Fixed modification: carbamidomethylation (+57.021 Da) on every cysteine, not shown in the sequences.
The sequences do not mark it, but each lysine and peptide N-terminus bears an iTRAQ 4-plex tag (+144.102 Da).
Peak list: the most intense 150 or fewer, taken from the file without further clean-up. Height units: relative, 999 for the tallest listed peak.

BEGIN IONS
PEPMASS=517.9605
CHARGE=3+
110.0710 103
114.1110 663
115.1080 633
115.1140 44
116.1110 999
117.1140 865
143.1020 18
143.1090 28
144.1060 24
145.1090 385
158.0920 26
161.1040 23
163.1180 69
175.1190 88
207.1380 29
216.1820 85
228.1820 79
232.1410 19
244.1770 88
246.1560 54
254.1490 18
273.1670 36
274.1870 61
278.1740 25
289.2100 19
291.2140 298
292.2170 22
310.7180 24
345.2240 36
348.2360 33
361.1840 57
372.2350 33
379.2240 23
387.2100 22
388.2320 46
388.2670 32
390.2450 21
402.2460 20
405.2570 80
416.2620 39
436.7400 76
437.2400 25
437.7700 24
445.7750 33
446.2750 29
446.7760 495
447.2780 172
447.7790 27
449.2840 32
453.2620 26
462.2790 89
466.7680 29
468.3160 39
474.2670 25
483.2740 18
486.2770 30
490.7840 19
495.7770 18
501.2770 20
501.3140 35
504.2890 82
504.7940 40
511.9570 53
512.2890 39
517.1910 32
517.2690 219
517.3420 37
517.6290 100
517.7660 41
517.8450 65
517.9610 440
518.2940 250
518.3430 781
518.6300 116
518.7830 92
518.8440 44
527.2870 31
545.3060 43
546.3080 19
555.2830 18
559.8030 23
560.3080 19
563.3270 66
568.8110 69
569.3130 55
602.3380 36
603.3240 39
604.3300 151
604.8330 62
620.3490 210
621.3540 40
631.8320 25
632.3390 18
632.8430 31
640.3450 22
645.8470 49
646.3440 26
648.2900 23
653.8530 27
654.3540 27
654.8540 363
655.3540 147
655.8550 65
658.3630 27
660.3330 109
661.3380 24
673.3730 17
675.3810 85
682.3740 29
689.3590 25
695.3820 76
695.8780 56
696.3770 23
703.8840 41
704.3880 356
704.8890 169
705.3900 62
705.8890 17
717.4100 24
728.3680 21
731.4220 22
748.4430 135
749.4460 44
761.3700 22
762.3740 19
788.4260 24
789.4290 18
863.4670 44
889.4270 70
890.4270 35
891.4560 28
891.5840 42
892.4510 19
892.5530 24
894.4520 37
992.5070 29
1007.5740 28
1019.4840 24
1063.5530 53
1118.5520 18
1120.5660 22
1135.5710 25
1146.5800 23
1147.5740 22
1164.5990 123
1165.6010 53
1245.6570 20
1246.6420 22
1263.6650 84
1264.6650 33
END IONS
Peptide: VTAEDKGTGNK, 99%
Chemical formula: C57[13C]9H114N17[15N]3O22
Mass error: -2.1 ppm
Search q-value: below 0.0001
Protein's organism: Mus musculus
Measured neutral mass: 1550.860 Da
Order not shown by the fragments: none
Fragment matches: reporter at 114.1110 | reporter at 115.1080 | reporter at 115.1140 | reporter at 116.1110 | reporter at 117.1140 | tag ion at 145.1090 | a1 at 216.1820 | b1 at 244.1770 | y1-NH3 at 274.1870 | y1 at 291.2140 | y1 13C at 292.2170 | b2 at 345.2240 | y2-NH3 at 388.2320 | a3 at 388.2670 | y2 at 405.2570 | b3 at 416.2620 | y6-H2O++ at 437.7700 | y6++ at 446.7760 | y6++ 13C at 447.2780 | y6++ 13C2 at 447.7790 | y3 at 462.2790 | b6++ at 466.7680 | b7-H2O++ at 486.2770 | y7-NH3++ at 495.7770 | y7++ at 504.2890 | y7++ 13C at 504.7940 | parent-H2O+++ at 511.9570 | parent-H2O+++ 13C at 512.2890 | parent+++ at 517.9610 | parent+++ 13C at 518.2940 | parent+++ 13C2 at 518.6300 | b4 at 545.3060 | b4 13C at 546.3080 | y8-H2O++ at 559.8030 | y8-H2O++ 13C at 560.3080 | y4 at 563.3270 | y8++ at 568.8110 | y8++ 13C at 569.3130 | y5-H2O at 602.3380 | y5-NH3 at 603.3240 | y9++ at 604.3300 | y9++ 13C at 604.8330 | y5 at 620.3490 | y5 13C at 621.3540 | a5 at 632.3390 | y10-H2O++ at 645.8470 | y10-H2O++ 13C at 646.3440 | y10++ at 654.8540 | y10++ 13C at 655.3540 | y10++ 13C2 at 655.8550 | b5 at 660.3330 | b5 13C at 661.3380 | y6 at 892.5530 | y7 at 1007.5740

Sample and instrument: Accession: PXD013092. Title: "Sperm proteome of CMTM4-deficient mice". Biological source: Mus musculus. Recorded for this sample: material: sperm; itraq mix: Cmtm4 knockout and wild type. Enzyme: trypsin. Acquisition instrument: Q Exactive.